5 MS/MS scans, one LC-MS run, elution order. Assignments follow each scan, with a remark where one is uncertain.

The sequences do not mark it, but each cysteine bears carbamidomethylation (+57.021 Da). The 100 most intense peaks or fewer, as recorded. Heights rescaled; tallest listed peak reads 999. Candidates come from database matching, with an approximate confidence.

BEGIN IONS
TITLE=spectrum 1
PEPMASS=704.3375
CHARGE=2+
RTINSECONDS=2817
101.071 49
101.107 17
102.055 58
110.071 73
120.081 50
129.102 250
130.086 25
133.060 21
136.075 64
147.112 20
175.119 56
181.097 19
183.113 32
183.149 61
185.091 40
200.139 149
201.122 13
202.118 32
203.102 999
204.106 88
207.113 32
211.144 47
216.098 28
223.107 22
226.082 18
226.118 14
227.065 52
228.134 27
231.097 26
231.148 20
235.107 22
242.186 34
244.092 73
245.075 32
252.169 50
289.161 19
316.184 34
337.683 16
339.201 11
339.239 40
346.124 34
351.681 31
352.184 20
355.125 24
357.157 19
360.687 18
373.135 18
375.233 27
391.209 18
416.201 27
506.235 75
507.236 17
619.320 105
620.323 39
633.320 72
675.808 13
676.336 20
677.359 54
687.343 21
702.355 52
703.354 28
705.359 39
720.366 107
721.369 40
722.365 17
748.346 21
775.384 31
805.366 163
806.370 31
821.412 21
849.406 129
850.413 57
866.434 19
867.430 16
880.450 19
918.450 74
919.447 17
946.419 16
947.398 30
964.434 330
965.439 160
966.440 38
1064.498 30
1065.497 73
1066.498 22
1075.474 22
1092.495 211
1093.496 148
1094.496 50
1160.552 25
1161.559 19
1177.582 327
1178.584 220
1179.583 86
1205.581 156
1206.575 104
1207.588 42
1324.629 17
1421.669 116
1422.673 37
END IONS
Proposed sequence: RYADLTEDQLPS - near certain
Peak assignments: 101.071 [Q immonium] | 102.055 [E immonium] | 136.075 [Y immonium] | 183.149 [internal LP-28] | 185.091 [y2-18] | 203.102 [y2] | 204.106 [y2+i] | 207.113 [internal YA-28] | 211.144 [internal LP] | 216.098 [internal DQ-28] | 227.065 [internal ED-18] | 231.097 [internal TE] | 235.107 [internal YA] | 244.092 [internal DQ] | 245.075 [internal ED] | 316.184 [y3] | 339.201 [internal QLP] | 346.124 [internal TED] | 351.681 [b6-18^2] | 352.184 [b6-18^2+i] | 355.125 [internal EDQ-18] | 360.687 [b6^2] | 373.135 [internal EDQ] | 391.209 [b3] | 416.201 [b7-18^2] | 506.235 [b4] | 507.236 [b4+i] | 619.320 [b5] | 620.323 [b5+i] | 702.355 [b6-18] | 703.354 [b6-18+i] | 720.366 [b6] | 721.369 [b6+i] | 821.412 [a7] | 849.406 [b7] | 850.413 [b7+i] | 946.419 [b8-18] | 964.434 [b8] | 965.439 [b8+i] | 966.440 [b8+2i] | 1064.498 [a9] | 1075.474 [b9-17] | 1092.495 [b9] | 1093.496 [b9+i] | 1094.496 [b9+2i] | 1177.582 [a10] | 1178.584 [a10+i] | 1179.583 [a10+2i] | 1205.581 [b10] | 1206.575 [b10+i] | 1207.588 [b10+2i]

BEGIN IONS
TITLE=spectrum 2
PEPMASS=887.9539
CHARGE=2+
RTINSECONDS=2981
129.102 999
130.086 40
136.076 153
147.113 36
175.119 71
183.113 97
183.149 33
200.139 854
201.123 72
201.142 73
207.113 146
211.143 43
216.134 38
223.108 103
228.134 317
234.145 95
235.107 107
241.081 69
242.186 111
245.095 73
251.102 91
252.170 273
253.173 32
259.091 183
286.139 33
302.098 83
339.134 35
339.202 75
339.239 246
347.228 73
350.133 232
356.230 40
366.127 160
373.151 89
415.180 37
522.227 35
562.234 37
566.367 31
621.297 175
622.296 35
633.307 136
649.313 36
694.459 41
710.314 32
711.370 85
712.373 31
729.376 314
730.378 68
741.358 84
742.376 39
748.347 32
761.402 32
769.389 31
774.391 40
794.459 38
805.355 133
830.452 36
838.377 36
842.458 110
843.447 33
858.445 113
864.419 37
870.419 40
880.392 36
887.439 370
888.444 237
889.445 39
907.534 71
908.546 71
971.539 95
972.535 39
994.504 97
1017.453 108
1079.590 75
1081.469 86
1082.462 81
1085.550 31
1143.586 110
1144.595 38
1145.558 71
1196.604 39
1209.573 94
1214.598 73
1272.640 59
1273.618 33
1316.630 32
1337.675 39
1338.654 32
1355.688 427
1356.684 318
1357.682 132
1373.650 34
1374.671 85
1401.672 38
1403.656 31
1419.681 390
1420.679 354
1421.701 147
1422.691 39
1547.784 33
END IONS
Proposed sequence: NLKPIKPM[Oxidation]QFLGDEE - toss-up
Peak assignments: 200.139 [a2] | 201.142 [a2+i] | 228.134 [b2] | 259.091 [y2-18] | 286.139 [internal LGD] | 302.098 [internal GDE] | 339.202 [b3-17] | 339.239 [internal LKP] | 356.230 [b3] | 373.151 [internal PM[Oxidation]Q] | 415.180 [internal LGDE] | 562.234 [y5] | 566.367 [b5] | 633.307 [internal PM[Oxidation]QFL] | 694.459 [b6] | 774.391 [y13^2] | 1017.453 [y9-64] | 1355.688 [y12-64] | 1356.684 [y12-64+i] | 1357.682 [y12-64+2i] | 1401.672 [y12-18] | 1419.681 [y12] | 1420.679 [y12+i] | 1547.784 [y13]

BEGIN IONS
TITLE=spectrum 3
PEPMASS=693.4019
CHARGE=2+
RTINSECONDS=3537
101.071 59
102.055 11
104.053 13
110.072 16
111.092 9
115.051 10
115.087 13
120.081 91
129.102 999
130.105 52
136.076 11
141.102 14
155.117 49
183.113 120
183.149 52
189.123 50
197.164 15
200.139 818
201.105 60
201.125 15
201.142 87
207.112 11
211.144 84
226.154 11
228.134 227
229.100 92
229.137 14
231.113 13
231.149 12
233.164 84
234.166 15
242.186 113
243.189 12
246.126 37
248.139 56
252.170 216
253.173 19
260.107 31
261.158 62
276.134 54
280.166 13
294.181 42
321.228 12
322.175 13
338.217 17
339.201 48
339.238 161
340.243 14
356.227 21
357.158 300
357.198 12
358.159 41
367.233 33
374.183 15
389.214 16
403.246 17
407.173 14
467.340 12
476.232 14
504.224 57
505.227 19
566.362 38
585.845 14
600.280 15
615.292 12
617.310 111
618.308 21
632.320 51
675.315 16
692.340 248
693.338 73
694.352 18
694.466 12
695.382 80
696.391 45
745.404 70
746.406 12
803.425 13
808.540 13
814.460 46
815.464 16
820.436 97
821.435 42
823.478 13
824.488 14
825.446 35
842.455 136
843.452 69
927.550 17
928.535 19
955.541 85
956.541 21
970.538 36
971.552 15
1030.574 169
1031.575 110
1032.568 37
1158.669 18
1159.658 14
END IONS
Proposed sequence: NLKPIKPMQFLG - toss-up
Peak assignments: 101.071 [Q immonium] | 104.053 [M immonium] | 120.081 [F immonium] | 189.123 [y2] | 200.139 [a2] | 201.142 [a2+i] | 228.134 [b2] | 229.137 [b2+i] | 338.217 [b3-18] | 339.201 [b3-17] | 339.238 [internal LKP] | 340.243 [internal LKP+i] | 356.227 [b3] | 357.158 [internal PMQ] | 358.159 [internal PMQ+i] | 407.173 [internal MQF] | 504.224 [internal PMQF] | 505.227 [internal PMQF+i] | 566.362 [b5] | 617.310 [internal PMQFL] | 618.308 [internal PMQFL+i] | 675.315 [y6-17] | 820.436 [y7] | 821.435 [y7+i] | 1030.574 [y9] | 1031.575 [y9+i] | 1158.669 [y10]

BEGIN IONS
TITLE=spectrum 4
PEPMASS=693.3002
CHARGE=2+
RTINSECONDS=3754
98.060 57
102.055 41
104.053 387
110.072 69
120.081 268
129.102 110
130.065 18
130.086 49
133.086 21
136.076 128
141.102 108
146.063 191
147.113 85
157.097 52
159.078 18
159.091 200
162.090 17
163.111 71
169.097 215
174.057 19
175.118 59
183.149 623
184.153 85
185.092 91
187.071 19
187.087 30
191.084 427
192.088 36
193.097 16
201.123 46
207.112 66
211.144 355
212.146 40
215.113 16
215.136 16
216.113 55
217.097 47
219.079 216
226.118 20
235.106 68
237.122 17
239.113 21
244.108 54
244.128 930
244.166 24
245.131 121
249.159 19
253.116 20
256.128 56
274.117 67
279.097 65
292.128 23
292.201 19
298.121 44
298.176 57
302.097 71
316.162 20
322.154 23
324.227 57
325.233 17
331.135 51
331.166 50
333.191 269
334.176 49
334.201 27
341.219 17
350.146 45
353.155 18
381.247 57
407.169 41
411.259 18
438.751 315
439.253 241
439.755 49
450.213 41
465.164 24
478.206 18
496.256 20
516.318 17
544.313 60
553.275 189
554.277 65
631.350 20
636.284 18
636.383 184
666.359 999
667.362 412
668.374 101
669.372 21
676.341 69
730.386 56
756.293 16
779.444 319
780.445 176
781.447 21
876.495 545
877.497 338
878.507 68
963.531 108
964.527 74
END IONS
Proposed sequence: FSGWYDADLSPAG - likely
Peak assignments: 120.081 [F immonium] | 136.076 [Y immonium] | 159.091 [W immonium] | 207.112 [a2] | 217.097 [b2-18] | 226.118 [y3-18] | 235.106 [b2] | 244.128 [y3] | 245.131 [y3+i] | 274.117 [b3-18] | 292.128 [b3] | 450.213 [a4] | 478.206 [b4] | 756.293 [b6]

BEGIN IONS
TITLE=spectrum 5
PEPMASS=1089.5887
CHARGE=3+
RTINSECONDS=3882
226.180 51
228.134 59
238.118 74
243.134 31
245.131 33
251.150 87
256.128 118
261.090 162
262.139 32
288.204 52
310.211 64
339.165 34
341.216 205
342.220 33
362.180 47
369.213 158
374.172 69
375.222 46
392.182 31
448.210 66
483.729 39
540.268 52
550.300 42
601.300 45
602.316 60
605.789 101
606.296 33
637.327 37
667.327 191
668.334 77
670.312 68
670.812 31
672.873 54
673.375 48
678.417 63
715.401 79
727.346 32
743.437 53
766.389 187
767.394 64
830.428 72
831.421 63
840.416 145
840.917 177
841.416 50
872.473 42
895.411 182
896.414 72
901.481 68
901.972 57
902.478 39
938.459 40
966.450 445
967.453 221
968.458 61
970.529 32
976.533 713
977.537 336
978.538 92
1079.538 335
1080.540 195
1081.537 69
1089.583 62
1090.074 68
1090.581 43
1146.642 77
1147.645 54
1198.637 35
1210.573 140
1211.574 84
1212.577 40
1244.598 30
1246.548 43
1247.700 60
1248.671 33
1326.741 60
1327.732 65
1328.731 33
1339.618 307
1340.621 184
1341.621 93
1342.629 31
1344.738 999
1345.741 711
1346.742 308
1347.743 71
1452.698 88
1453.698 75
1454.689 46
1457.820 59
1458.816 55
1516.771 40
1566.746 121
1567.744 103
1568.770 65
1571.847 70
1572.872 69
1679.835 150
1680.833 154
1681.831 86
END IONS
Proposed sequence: VKHLEGLSEEAIM[Oxidation]ELNLPTGIPIVYELDK - very likely
Peak assignments: 238.118 [internal PTG-18] | 256.128 [internal PTG] | 262.139 [y2] | 310.211 [internal PIV] | 341.216 [internal LNL] | 342.220 [internal LNL+i] | 369.213 [internal LPTG] | 374.172 [internal VYE-18] | 375.222 [y3] | 392.182 [internal VYE] | 602.316 [internal PIVYE] | 667.327 [y5] | 668.334 [y5+i] | 672.873 [y12^2] | 673.375 [y12^2+i] | 715.401 [internal PIVYEL] | 766.389 [y6] | 767.394 [y6+i] | 976.533 [y8] | 977.537 [y8+i] | 978.538 [y8+2i] | 1089.583 [precursor^3] | 1146.642 [y10] | 1147.645 [y10+i] | 1344.738 [y12] | 1345.741 [y12+i] | 1346.742 [y12+2i] | 1347.743 [y12+3i] | 1457.820 [y13] | 1458.816 [y13+i]

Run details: Sample organism: Homo sapiens. The sample: strain: A549; material: cells; extract: PGAM1 immunoprecipitate, in-gel digest. Digest: trypsin. Instrument: Q Exactive HF; fragmentation: HCD.